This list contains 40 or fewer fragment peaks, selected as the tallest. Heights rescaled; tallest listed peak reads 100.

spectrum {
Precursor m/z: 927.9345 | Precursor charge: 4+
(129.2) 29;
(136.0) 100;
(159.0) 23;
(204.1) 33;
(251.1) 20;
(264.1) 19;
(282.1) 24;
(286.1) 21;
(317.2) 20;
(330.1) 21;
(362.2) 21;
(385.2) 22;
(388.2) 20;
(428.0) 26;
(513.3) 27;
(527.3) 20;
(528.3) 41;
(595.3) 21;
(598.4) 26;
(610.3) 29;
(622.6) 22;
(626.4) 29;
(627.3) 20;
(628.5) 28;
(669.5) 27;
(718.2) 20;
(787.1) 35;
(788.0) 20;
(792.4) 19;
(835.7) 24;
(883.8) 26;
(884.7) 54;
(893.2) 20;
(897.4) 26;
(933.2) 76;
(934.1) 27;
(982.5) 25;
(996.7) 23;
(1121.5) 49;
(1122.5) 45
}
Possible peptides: no confident match
Observed mass: 3707.709 Da

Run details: This one is from Mus musculus. Instrument for these spectra: Orbitrap Fusion Lumos. MS2 resolution: low (0.5 m/z tolerance).